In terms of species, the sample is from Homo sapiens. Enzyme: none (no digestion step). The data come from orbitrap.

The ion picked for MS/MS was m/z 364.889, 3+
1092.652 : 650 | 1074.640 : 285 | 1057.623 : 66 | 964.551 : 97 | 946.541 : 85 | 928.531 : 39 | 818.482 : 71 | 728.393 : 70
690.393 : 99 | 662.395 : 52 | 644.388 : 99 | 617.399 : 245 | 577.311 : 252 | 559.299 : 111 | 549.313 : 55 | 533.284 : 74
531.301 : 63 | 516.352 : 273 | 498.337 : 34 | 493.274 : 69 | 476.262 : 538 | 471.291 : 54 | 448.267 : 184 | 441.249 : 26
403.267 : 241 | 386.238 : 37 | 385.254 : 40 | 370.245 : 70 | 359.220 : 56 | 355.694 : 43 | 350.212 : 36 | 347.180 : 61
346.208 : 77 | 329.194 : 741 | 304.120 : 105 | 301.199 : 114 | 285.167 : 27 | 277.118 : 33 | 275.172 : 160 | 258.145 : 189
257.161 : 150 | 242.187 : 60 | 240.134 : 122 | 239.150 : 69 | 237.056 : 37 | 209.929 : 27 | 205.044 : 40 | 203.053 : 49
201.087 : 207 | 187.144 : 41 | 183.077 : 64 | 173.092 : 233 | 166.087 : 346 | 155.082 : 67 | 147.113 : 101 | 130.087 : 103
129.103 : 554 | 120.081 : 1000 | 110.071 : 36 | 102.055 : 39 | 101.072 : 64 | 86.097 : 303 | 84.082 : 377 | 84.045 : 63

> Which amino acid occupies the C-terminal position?
Lysine, written K.

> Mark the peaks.
84.045  Q-NH3 immonium
84.082  K-NH3 immonium
86.097  L/I immonium
101.072  Q immonium
120.081  F immonium
129.103  y1-H2O
130.087  y1-NH3
147.113  y1
155.082  internal-TA-H2O
173.092  internal-TA
242.187  internal-LK
257.161  y2-H2O
258.145  y2-NH3
275.172  y2
301.199  a3
329.194  b3
370.245  internal-LKQ
385.254  y3-H2O
386.238  y3-NH3
403.267  y3
448.267  a4
471.291  internal-TLKQ
476.262  b4
498.337  y4-H2O
516.352  y4
549.313  a5
559.299  b5-H2O
577.311  b5
617.399  y5
662.395  a6
690.393  b6
818.482  b7
928.531  b8-H2O
946.541  b8
1092.652  precursor

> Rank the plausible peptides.
RTAFTLKQK [near certain]

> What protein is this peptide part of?
Schlafen family member 11 (SLFN11, Q7Z7L1), residues 489 to 497 (not unique: other genes encoding it, 1).

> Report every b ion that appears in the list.
b3, b4, b5, b6, b7 and b8.

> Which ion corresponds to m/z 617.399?
That's y5 at m/z 617.399, in other words the last 5 residues (TLKQK), charge 1+.

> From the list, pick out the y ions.
y1, y2, y3, y4 and y5.